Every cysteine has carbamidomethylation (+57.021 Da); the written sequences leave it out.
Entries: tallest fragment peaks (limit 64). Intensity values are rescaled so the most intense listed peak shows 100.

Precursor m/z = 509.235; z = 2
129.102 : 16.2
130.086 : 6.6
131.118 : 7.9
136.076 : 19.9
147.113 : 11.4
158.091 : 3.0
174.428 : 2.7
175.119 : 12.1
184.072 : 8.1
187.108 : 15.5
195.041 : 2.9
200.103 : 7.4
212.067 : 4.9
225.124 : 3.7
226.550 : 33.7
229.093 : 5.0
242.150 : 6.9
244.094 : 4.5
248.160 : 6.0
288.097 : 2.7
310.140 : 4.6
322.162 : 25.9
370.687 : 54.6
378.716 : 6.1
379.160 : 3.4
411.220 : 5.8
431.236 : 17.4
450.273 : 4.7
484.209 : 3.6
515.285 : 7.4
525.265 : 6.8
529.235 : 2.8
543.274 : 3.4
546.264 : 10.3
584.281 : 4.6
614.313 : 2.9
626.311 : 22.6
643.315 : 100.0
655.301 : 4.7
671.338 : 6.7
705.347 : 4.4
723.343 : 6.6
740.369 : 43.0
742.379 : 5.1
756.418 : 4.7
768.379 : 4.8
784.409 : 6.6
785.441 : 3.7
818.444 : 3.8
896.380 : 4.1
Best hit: NNYTNYTK
Match confidence: 0.99
Modified residues: none
Calculated monoisotopic mass: 1016.4563 Da
Bonds covered: 6 of 7
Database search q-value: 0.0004
From protein: General amidase (DAEQUDRAFT_457743, A0A165N196)
Position in protein: 470-477
Stretches of unproven order: none
Annotation: y1-18 129.102, y1-17 130.086, immonium Y 136.076, y1 147.113, b2-17 212.067, b2 229.093, y2 248.160, y3 411.220, y4 525.265, y5 626.311

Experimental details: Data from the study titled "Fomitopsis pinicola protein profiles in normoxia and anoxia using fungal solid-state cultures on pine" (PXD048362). Material from Fomitopsis pinicola was analysed. Proteolytic enzyme: trypsin. The instrument was Orbitrap Exploris 480.